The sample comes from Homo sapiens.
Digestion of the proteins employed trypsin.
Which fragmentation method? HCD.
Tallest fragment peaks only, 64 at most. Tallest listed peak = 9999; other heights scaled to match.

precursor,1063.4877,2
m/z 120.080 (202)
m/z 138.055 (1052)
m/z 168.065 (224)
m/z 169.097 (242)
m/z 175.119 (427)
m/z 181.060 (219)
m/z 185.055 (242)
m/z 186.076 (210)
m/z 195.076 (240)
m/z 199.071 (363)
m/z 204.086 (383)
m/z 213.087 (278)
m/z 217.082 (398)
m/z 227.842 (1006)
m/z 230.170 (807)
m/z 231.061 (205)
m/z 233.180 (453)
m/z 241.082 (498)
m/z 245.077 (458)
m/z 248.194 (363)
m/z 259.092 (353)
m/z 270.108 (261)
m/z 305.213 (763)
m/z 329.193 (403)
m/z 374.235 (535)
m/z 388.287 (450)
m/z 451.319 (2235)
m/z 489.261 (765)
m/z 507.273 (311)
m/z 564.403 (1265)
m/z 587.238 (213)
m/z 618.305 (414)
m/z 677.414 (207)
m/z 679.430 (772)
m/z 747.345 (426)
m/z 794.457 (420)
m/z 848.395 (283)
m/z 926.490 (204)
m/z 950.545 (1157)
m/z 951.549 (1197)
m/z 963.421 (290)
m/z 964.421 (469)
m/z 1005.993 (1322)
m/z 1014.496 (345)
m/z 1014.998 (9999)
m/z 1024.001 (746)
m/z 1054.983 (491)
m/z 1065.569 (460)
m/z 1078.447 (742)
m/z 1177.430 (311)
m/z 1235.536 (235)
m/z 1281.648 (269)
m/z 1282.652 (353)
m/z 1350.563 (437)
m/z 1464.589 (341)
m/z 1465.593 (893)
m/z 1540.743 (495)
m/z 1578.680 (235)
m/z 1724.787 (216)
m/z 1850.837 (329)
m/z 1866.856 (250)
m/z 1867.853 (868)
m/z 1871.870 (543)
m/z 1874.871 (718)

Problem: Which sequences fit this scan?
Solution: (+304.21)-S(+79.97)DEETDDGVDDLK(+304.21), high, 99%

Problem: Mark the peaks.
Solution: {"451.319": "y1", "564.403": "y2", "679.430": "y3", "794.457": "y4", "950.545": "y6", "1065.569": "y7", "1281.648": "y9", "587.238": "b2", "489.261": "b2-H3PO4", "618.305": "b3-H3PO4", "747.345": "b4-H3PO4", "848.395": "b5-H3PO4", "963.421": "b6-H3PO4", "1078.447": "b7-H3PO4", "1464.589": "b11-H3PO4", "1014.496": "precursor-H3PO4^2", "305.213": "whole tag", "951.549": "y6 isotope", "1282.652": "y9 isotope"}

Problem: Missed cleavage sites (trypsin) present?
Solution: No site was missed.

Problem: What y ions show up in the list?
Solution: y1, y2, y3, y4, y6, y7 and y9.